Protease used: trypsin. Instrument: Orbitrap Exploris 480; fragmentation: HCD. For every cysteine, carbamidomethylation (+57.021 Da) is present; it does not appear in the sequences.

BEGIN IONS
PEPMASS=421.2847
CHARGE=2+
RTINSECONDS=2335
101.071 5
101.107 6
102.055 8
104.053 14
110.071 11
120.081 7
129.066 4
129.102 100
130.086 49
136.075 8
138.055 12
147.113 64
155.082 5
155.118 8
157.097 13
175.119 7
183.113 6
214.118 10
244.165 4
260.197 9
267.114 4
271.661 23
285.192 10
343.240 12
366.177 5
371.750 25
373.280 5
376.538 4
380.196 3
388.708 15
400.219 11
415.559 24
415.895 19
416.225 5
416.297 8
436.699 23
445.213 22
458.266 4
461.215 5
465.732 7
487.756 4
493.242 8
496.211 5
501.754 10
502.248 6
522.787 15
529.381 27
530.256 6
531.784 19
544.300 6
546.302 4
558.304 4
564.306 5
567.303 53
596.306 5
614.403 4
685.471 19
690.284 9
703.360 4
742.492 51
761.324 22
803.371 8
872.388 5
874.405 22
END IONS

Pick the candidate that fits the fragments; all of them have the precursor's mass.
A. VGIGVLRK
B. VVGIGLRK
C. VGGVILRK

Option C. Ion types: b and y; matched: 7 for A, 4 for B and 9 for C.

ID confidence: high, 98%
Annotated peaks:
101.107,Imm-K
129.102,a2
130.086,y1-NH3
147.113,y1
157.097,b2
214.118,b3
343.240,y6(2+)
371.750,y7(2+)
416.297,y3
529.381,y4
685.471,y6
742.492,y7